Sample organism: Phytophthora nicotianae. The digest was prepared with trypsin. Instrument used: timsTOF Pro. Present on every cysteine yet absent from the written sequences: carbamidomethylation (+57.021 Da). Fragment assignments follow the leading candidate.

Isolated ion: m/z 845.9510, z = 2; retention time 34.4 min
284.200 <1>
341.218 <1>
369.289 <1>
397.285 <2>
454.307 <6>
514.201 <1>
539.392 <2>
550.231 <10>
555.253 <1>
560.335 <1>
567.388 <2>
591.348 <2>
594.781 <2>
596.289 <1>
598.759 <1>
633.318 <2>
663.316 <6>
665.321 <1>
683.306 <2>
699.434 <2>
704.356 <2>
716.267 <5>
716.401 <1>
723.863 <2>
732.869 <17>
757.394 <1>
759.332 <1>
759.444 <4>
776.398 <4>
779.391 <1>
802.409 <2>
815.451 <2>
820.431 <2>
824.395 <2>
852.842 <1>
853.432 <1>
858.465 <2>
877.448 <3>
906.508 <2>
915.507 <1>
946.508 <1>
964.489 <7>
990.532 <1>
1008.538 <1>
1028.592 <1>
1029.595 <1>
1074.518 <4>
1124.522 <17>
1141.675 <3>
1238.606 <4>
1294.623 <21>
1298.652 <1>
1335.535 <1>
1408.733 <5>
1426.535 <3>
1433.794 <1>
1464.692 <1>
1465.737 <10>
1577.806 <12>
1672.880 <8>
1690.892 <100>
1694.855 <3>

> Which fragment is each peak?
284.200 b3, 369.289 a4, 397.285 b4, 454.307 b5, 539.392 a6, 550.231 y4, 567.388 b6, 663.316 y5, 704.356 y12^2, 723.863 y13-H2O^2, 732.869 y13^2, 776.398 y6, 877.448 y7, 915.507 b9, 964.489 y8, 1028.592 b10, 1029.595 b10+i, 1124.522 y9, 1141.675 b11, 1294.623 y11, 1577.806 y14, 1690.892 precursor

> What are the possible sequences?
{"ILGIGLCSTLICENK": "99%"}

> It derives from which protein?
Lipase (L915_09898, W2GQR2), residues 319 to 333; number of other genes with the same peptide: 2.

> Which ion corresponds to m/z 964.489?
The signal at m/z 964.489 is annotated y8: the last 8 residues (STLICENK), charge 1+.

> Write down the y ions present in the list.
y4, y5, y6, y7, y8, y9, y11, y12, y13 and y14.

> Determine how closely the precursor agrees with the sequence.
The mass error is +4.8 ppm, as the calculated m/z is 845.9470.